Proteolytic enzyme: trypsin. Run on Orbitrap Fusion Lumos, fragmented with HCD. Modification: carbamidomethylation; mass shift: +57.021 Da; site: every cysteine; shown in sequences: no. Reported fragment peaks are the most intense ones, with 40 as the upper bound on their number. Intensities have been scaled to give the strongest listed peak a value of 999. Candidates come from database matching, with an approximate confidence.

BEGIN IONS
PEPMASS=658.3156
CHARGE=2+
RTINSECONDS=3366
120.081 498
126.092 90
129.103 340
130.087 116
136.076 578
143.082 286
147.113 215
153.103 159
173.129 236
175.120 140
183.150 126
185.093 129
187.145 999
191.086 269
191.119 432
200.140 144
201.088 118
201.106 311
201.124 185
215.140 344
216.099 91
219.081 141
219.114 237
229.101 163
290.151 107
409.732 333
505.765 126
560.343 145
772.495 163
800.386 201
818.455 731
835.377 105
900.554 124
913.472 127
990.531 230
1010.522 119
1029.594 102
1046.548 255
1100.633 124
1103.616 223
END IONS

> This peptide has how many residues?
11 residues in total.

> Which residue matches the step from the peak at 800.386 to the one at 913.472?
The step is 113.086; leucine or isoleucine (L/I) has residue mass 113.084 and matches it.

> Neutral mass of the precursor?
Result 1314.617 Da; calc: (m/z − 1.00728) × 2.

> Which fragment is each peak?
- 147.113: y1
- 800.386: y6
- 913.472: y7
- 1010.522: y8
- 505.765: y8++
- 219.081: b2
- 129.103: y1-H2O
- 130.087: y1-NH3
- 191.086: a2
- 120.081: imm F
- 136.076: imm Y

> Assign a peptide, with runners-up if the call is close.
SMSPLYEDFVK [0.99]

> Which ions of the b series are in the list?
b2.

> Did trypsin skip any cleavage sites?
None present.